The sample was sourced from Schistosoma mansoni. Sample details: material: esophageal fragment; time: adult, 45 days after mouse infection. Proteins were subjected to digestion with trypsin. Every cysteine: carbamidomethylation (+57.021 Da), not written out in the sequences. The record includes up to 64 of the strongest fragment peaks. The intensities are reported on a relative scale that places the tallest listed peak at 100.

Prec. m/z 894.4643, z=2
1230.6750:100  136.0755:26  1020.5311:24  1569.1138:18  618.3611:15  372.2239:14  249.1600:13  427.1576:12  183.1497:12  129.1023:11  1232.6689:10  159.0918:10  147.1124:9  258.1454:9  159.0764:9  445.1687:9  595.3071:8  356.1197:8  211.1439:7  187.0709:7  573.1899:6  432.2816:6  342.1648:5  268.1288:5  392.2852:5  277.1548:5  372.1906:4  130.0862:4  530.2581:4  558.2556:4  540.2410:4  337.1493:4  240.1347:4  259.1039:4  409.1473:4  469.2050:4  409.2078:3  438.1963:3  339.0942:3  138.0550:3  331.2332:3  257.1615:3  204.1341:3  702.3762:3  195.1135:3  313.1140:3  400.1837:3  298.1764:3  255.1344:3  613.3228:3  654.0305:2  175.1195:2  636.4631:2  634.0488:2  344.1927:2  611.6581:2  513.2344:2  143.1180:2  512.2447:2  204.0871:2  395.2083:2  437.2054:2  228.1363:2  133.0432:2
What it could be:
1. DASGGGLPISESVWTALK (confidence 90%)
Formula: C79H126N20O27; Matched intensity: 55%; Bonds covered: 8 of 17; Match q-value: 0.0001; Measured neutral mass: 1786.914 Da; Order taken from the database: D1-A2, S3-G6, P8-I9, S10-V13, A16-L17
Matched peaks:
129.1023 y1-H2O
130.0862 y1-NH3
147.1124 y1
159.0764 a2
159.0918 immonium W
183.1497 internal LP-CO
187.0709 b2
211.1439 internal LP
228.1363 internal GGL
259.1039 internal SGGG
298.1764 internal PIS
313.1140 b4-H2O
331.2332 y3
427.1576 b6-H2O
432.2816 y4
445.1687 b6
530.2581 a7
540.2410 b7-H2O
558.2556 b7
613.3228 internal PISESV
618.3611 y5
1020.5311 y9
1230.6750 y11